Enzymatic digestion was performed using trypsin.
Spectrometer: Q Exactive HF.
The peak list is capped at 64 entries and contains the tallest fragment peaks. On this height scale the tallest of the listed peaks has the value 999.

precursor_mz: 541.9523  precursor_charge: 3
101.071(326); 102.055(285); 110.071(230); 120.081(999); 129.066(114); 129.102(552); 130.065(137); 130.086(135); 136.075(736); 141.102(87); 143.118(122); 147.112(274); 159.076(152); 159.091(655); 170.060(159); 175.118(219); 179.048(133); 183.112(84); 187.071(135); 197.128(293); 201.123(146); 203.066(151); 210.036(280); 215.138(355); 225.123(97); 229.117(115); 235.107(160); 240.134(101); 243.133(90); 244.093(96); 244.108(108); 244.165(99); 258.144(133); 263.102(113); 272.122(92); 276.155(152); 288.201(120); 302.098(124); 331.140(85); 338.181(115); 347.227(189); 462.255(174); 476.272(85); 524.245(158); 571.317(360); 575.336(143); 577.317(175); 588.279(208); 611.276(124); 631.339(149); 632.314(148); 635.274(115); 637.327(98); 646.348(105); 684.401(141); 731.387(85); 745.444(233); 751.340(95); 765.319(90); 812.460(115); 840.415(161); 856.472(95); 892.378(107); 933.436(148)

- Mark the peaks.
  * 101.071 = imm. Q
* 102.055 = imm. E
* 120.081 = b2-H2O(2+)
* 129.102 = y1-H2O
* 130.086 = y1-NH3
* 136.075 = imm. Y
* 147.112 = y1
* 240.134 = b2-NH3
* 331.140 = internal-QAM
* 347.227 = y3
* 462.255 = y4
* 575.336 = y5
* 588.279 = b5
* 745.444 = y7
* 751.340 = b6
* 856.472 = y8-NH3

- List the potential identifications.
  KQAMEYQGIIDSLK
Certainty: near certain

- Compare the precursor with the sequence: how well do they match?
  Error +0.8 ppm vs. calculated m/z 541.9519.

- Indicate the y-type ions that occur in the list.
  y1, y3, y4, y5 and y7.